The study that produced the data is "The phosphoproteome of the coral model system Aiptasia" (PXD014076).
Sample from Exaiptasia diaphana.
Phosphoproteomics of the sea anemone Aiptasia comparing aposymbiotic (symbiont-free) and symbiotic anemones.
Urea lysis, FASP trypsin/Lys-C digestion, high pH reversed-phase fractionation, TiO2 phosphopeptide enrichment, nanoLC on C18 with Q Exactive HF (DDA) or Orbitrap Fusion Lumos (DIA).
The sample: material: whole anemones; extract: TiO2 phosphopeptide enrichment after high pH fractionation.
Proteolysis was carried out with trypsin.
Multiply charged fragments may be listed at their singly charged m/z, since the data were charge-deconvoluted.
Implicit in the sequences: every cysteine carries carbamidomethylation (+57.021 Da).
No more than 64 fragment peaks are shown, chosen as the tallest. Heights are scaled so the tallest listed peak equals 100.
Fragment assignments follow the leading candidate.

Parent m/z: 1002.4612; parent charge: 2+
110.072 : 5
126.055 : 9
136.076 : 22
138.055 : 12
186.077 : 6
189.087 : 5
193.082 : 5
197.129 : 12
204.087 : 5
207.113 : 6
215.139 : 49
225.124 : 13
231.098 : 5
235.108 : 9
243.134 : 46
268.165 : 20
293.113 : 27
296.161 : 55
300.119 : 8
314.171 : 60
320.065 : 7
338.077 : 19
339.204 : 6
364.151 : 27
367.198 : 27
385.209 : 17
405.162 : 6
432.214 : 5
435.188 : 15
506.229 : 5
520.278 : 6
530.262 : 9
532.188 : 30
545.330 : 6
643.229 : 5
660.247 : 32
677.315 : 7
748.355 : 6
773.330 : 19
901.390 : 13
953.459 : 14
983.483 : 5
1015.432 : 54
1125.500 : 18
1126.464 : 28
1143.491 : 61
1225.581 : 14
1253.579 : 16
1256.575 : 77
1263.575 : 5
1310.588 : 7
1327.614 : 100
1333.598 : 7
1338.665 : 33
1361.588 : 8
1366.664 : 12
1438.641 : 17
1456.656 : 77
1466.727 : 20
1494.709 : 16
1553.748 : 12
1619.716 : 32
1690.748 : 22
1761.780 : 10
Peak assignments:
m/z 193.08: y(2)
m/z 532.19: y(5)
m/z 660.25: y(6)
m/z 773.33: y(7)
m/z 901.39: y(8)
m/z 1015.43: y(9)
m/z 1143.49: y(10)
m/z 1256.58: y(11)
m/z 1327.61: y(12)
m/z 1456.66: y(13)
m/z 1619.72: y(14)
m/z 1690.75: y(15)
m/z 1761.78: y(16)
m/z 243.13: b(2)
m/z 314.17: b(3)
m/z 385.21: b(4)
m/z 677.32: b(6)
m/z 748.36: b(7)
m/z 1126.46: y(10)-NH3
m/z 1310.59: y(12)-NH3
m/z 1438.64: y(13)-H2O
m/z 225.12: b(2)-H2O
m/z 296.16: b(3)-H2O
m/z 367.20: b(4)-H2O
m/z 530.26: b(5)-H2O
m/z 215.14: a(2)
m/z 189.09: internal ST
m/z 207.11: internal AY-CO
m/z 235.11: internal AY
m/z 293.11: internal YE
m/z 364.15: internal AYE
m/z 435.19: internal AAYE
m/z 136.08: imm Y
Candidate: ELAAYEALQNQIQSTESS + a sodium ion in place of a proton (+21.982 Da) (site open) (0.90)
Protein match: ethanolamine-phosphate cytidylyltransferase (A0A913XTR2); Residues: 356-373; Taxon: Exaiptasia diaphana